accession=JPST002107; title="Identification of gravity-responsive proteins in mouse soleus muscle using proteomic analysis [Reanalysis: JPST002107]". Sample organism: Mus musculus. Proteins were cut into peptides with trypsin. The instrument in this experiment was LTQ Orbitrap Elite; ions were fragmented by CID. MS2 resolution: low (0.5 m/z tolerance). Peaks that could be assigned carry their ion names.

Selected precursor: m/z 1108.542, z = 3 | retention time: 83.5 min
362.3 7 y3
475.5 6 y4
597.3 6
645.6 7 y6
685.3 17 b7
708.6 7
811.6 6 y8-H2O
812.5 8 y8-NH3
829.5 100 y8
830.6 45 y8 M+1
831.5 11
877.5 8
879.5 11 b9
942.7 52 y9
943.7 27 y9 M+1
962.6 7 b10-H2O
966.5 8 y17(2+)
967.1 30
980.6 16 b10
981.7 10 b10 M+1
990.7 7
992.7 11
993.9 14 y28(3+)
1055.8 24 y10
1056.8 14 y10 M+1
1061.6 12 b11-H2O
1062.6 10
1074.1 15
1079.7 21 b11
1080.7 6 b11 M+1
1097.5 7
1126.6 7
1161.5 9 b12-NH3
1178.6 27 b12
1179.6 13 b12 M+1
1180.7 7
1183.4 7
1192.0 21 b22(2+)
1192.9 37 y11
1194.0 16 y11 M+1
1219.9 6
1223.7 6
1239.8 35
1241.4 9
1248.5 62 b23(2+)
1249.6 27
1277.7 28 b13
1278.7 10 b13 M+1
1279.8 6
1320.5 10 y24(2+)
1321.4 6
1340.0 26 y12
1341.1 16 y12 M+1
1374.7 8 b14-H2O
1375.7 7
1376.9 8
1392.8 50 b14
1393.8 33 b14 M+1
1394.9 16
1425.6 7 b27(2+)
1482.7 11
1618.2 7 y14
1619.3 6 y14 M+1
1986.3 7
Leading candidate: C(cam)QGGNN(-nh3)AGHTVVVDGKEYDFHLLPSGIINTK
Estimated probability: 0.25
Other possibilities: C(cam)QGGN(-nh3)NAGHTVVVDGKEYDFHLLPSGIINTK, 0.25; C(cam)Q(-nh3)GGNNAGHTVVVDGKEYDFHLLPSGIINTK, 0.20
These differ only in where the modification sits.